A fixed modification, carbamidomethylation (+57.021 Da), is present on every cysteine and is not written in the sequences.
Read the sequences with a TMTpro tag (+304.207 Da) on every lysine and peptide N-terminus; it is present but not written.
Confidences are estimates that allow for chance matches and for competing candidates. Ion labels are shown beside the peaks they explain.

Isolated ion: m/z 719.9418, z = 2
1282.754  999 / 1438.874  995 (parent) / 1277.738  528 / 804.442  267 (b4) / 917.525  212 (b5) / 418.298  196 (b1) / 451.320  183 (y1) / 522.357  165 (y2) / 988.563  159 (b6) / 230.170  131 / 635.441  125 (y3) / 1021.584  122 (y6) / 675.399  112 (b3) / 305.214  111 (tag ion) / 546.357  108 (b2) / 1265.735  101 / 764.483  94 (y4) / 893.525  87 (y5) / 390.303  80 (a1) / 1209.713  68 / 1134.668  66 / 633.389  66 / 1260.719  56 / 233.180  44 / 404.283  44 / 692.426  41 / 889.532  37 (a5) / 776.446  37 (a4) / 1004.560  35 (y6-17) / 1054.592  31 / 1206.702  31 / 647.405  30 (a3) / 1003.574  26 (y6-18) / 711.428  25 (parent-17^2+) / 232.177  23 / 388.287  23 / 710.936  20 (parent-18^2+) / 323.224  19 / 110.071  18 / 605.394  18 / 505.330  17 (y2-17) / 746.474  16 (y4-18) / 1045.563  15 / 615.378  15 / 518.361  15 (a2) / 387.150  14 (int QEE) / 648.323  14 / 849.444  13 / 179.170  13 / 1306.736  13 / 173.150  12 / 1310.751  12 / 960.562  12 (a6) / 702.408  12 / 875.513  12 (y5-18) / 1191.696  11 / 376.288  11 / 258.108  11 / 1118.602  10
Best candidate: LQEEIAK
Match confidence: 55%
Runners-up: LQEELAK (40%)
Leucine and isoleucine cannot be told apart here.

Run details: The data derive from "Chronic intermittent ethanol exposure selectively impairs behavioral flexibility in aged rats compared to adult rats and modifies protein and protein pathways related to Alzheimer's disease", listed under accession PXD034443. The sample is from Rattus norvegicus. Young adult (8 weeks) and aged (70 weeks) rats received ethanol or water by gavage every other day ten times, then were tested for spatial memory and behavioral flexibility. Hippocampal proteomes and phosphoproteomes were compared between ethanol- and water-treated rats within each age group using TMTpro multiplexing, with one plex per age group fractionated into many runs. The sample: material: hippocampus; time: young adult (8 weeks old at start); tmt mix: ethanol gavage and water gavage rats; fraction: 23. Peptides were produced with trypsin as the protease. Instrument: Q Exactive HF.